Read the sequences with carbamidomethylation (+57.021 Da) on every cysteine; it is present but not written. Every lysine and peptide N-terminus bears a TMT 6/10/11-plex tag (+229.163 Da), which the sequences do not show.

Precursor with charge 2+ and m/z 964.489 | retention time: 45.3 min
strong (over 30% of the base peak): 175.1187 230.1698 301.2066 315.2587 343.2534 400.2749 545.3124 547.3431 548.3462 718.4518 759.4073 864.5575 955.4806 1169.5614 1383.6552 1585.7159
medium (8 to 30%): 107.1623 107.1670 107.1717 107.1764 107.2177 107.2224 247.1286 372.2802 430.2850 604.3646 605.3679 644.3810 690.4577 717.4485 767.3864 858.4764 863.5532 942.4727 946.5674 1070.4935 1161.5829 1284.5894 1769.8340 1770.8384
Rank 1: ISDVDVSSEMTNFVR - 99%
PTMs: only the fixed ones | Matched intensity: 50% | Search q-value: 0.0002 | Precursor neutral mass: 1926.963 Da | Order not fixed by the main ion series: S7-E9, M10-V14
Assigned peaks:
ion	m/z
y1	175.1187
y6	767.3864
y9	1070.4935
y10	1169.5614
y11	1284.5894
y12	1383.6552
y14	1585.7159
b1	343.2534
b2	430.2850
b3	545.3124
b4	644.3810
b5	759.4073
b6	858.4764
b9	1161.5829
a1	315.2587
p-H2O^2	955.4806
tag ion	230.1698

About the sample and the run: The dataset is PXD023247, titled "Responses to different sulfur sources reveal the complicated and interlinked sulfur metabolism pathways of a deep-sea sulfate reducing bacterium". The analysed material came from Oceanidesulfovibrio marinus. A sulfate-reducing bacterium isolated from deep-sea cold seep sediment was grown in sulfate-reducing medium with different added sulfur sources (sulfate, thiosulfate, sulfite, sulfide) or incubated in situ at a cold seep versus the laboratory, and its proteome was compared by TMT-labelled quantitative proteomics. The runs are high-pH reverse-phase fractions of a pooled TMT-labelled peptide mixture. Conditions of this sample: run type: fraction series; strain: CS1; material: cells. Enzyme: trypsin. Acquired on Q Exactive Plus with HCD.